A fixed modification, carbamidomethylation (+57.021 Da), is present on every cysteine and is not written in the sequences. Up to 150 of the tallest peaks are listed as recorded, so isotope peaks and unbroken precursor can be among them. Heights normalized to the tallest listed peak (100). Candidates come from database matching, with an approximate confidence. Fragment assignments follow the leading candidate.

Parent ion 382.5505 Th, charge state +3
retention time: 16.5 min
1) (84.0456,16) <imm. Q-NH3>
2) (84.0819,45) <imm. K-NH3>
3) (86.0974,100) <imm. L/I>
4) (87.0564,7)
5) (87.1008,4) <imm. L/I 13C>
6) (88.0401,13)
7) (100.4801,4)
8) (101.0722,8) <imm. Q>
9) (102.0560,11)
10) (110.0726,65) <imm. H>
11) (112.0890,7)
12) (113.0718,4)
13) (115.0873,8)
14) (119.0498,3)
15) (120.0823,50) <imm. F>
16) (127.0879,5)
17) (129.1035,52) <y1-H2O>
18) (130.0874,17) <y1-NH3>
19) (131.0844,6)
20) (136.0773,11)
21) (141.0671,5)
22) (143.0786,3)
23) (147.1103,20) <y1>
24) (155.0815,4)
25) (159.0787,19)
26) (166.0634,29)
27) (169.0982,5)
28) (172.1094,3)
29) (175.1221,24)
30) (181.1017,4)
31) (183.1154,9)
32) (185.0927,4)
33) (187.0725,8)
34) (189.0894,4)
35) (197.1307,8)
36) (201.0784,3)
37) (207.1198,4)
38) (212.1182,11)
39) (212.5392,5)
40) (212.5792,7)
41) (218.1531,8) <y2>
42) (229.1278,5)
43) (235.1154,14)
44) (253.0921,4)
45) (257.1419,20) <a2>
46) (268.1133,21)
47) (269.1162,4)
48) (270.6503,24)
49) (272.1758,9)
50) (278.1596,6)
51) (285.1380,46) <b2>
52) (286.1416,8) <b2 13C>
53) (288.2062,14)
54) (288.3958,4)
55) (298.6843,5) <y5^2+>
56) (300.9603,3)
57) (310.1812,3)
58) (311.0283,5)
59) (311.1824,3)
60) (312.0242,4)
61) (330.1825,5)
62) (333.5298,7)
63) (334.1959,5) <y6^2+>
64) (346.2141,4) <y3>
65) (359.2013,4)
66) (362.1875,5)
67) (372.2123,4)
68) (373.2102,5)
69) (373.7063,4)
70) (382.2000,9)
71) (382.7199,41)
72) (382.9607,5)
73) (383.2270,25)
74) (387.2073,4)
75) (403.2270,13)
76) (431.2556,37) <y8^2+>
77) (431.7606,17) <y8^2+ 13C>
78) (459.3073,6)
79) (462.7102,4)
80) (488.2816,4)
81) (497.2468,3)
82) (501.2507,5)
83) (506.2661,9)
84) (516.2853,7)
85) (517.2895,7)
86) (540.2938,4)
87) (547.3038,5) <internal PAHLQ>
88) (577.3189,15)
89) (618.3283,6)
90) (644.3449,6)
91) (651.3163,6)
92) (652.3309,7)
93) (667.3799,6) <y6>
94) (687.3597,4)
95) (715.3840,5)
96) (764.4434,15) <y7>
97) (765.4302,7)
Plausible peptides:
  FHPPAHLQAK [very high, 99%]
Elemental formula: C54H80N16O12 | Theoretical neutral mass: 1144.6142 Da | Precursor error: +13.5 ppm | Intensity explained: 48% | Termini: one end was not made by the enzyme

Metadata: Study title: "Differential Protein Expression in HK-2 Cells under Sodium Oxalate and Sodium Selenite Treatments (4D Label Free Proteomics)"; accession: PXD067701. Derived from Homo sapiens. The sample: strain: HK-2; material: cells. The digest was prepared with trypsin. Spectra from Q Exactive, fragmentation method HCD.